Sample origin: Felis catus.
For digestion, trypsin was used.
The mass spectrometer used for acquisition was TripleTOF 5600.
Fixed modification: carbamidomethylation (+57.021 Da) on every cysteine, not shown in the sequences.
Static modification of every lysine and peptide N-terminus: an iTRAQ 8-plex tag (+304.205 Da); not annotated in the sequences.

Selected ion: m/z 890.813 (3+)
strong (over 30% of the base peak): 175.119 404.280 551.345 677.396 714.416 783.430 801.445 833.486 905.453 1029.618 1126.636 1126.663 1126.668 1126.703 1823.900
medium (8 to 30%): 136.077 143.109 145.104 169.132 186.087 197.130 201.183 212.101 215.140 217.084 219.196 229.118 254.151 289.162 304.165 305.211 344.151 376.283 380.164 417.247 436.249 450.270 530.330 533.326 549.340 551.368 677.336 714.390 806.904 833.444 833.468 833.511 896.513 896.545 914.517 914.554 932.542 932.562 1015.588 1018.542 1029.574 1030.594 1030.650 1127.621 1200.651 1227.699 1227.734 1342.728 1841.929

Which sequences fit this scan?
#1 VFYSITGQGADTPPVGVFIIER, probability 0.99

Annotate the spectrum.
Y immonium 136.077, int(PV-CO) 169.132, y1 175.119, int(GQ) 186.087, int(PV) 197.130, int(IT) 215.140, int(DT) 217.084, int(PVG) 254.151, y2 304.165, intact tag 305.211, a1 376.283, b1 404.280, y3 417.247, int(PPVGV) 450.270, y4 530.330, b2 551.345, y5 677.396, b3 714.416, b4-H2O 783.430, b4 801.445, y7 833.486, b5-H2O 896.513, b5 914.517, y8-H2O 914.554, y8 932.562, b6 1015.588, y9 1029.618, y10 1126.663, b8 1200.651, y11 1227.699, y12 1342.728